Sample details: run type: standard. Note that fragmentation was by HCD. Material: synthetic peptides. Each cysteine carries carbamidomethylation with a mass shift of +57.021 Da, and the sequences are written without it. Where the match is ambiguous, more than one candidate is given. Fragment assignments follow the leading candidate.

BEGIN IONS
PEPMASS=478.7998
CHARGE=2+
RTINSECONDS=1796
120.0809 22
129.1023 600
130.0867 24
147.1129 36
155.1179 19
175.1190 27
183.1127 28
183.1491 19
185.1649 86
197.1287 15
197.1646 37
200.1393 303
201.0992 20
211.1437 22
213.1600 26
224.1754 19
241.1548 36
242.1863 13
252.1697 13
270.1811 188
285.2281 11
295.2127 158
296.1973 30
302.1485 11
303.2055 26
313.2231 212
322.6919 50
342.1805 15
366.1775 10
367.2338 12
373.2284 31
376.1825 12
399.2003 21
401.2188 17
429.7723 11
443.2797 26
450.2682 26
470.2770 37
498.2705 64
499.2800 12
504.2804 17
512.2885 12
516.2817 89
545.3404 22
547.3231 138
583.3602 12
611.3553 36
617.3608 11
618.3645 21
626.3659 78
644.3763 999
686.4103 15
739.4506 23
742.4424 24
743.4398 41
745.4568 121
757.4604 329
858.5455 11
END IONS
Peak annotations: 147.1129 y1; 303.2055 y3; 450.2682 y4; 547.3231 y5; 644.3763 y6; 322.6919 y6^2; 757.4604 y7; 443.2797 y8^2; 200.1393 b2; 313.2231 b3; 129.1023 y1-H2O; 130.0867 y1-NH3; 183.1127 b2-NH3; 295.2127 b3-H2O; 296.1973 b3-NH3; 197.1287 b4-NH3^2; 285.2281 a3; 183.1491 int(LP-CO); 211.1437 int(LP); 242.1863 int(KL); 302.1485 int(PFG); 342.1805 int(PPF); 399.2003 int(PPFG); 401.2188 int(PFGV); 498.2705 int(PPFGV); 120.0809 Imm-F
Best match: AKLPPFGVK (99%)
Mods: none; Theoretical neutral mass: 955.5855 Da; Share of listed intensity explained: 74%; Bonds covered: 7 of 8; Measured neutral mass: 955.585 Da; Order not shown by the fragments: G7-V8